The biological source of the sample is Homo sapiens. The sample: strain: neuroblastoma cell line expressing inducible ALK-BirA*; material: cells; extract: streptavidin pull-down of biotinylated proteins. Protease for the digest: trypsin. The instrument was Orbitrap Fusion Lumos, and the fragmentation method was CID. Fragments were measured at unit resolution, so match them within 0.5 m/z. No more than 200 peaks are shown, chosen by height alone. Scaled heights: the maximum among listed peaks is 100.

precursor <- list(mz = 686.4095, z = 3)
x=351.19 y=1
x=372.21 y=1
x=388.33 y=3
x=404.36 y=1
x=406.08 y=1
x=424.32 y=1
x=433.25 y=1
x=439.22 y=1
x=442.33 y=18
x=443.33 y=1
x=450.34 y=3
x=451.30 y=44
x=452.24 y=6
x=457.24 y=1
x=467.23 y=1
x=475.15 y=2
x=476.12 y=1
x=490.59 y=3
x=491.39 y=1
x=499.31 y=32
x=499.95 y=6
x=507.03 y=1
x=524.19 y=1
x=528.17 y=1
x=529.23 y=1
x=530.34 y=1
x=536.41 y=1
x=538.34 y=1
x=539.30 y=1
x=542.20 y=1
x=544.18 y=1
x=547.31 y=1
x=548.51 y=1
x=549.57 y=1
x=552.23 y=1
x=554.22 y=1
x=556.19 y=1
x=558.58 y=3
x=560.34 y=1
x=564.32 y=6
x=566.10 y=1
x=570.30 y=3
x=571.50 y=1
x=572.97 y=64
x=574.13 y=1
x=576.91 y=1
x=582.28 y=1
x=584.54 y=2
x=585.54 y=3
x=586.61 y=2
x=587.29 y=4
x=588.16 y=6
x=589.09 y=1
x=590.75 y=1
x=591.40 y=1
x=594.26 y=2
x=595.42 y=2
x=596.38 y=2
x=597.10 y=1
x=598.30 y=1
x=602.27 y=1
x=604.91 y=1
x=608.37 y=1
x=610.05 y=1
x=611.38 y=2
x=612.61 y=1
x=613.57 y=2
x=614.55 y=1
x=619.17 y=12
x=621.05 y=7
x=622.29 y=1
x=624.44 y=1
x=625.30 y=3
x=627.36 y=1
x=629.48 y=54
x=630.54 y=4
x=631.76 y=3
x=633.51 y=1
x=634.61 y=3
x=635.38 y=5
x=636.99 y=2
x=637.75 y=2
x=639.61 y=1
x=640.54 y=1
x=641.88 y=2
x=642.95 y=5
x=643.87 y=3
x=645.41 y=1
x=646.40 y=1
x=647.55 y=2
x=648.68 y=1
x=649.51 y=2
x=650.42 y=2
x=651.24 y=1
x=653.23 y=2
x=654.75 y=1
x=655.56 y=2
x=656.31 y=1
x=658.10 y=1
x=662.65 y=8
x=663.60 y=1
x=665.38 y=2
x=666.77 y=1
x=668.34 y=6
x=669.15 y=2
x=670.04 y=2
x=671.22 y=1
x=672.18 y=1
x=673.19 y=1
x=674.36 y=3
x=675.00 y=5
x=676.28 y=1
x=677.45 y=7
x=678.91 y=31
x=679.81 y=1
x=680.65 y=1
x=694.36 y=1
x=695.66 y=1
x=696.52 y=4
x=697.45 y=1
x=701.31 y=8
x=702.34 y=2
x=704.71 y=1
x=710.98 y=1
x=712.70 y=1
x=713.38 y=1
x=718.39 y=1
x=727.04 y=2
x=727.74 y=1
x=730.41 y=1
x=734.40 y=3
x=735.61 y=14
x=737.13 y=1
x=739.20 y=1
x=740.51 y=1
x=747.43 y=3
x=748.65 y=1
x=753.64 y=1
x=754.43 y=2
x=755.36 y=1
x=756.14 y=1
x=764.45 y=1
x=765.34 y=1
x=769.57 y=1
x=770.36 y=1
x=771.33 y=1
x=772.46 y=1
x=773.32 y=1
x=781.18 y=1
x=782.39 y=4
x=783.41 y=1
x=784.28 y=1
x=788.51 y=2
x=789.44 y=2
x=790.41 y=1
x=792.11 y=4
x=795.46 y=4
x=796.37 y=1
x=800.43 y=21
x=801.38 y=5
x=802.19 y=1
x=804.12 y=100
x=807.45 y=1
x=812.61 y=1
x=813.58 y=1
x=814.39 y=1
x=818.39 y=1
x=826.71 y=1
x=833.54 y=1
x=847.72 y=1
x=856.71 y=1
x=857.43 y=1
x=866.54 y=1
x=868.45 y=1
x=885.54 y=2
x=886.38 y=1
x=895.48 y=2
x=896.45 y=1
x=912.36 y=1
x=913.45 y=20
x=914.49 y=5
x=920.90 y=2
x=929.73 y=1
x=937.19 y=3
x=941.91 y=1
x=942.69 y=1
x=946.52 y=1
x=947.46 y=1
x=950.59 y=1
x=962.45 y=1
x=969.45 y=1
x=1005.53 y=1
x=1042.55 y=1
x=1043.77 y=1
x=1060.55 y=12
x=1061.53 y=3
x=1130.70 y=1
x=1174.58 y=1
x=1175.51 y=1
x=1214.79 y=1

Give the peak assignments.
804.12: b11 2+
572.97: y4 2+
629.48: y5 2+
451.30: y1
499.31: y3 2+
678.91: y6 2+
800.43: b7
913.45: b8
442.33: y2 2+
735.61: y7 2+
1060.55: b9
701.31: b6
452.24: y1 isotope
588.16: b5
801.38: b7 isotope
914.49: b8 isotope
782.39: b7-H2O
792.11: y8 2+
1061.53: b9 isotope
895.48: b8-H2O
702.34: b6 isotope
589.09: b5 isotope
783.41: b7-H2O isotope
896.45: b8-H2O isotope

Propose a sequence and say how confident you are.
#1 SEEELLVIFNK[TMTpro]K[TMTpro] (confidence 0.99)